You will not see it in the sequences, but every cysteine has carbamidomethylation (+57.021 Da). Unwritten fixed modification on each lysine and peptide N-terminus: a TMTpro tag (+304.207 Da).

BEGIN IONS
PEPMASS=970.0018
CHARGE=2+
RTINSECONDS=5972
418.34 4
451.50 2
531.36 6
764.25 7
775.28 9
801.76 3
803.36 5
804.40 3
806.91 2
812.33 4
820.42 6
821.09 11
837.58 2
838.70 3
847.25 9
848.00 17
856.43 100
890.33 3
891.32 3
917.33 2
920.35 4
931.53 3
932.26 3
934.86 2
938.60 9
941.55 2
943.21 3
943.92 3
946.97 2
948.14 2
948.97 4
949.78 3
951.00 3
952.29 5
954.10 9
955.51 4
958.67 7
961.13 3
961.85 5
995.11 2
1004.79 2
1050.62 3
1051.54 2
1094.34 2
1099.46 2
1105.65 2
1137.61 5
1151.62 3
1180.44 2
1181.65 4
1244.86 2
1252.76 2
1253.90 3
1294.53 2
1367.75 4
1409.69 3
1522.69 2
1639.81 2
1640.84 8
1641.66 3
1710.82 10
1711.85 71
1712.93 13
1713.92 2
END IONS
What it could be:
* IISNASCTTNCLAPL [85%]
* other [15%]
PTMs: only the fixed ones; Backbone bonds with an ion: 9 of 14; Measured neutral mass: 1937.989 Da; Stretches of unproven order: S3-A5, N10-L12, P14-L15
Assigned peaks:
| m/z | ion |
|---|---|
| 418.34 | b1 |
| 531.36 | b2 |
| 775.28 | a5 |
| 803.36 | b5 |
| 804.40 | b5 iso1 |
| 890.33 | b6 |
| 961.13 | p-H2O(2+) |
| 1050.62 | b7 |
| 1051.54 | b7 iso1 |
| 1151.62 | b8 |
| 1252.76 | b9 |
| 1639.81 | b12 |
| 1710.82 | b13 |

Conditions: The sample was obtained from Homo sapiens. Experimental condition: material: cultured cells; health: pancreatic ductal adenocarcinoma (KRAS mutant); extract: total peptides (global proteome); multiplexed conditions: SCH772984 1 uM vs vehicle (DMSO), 1 h and 24 h; fraction: 8. Enzyme used for proteolysis: trypsin. Tandem mass spectra were obtained on Orbitrap Fusion Lumos by means of CID fragmentation. Fragments were measured at unit resolution, so match them within 0.5 m/z.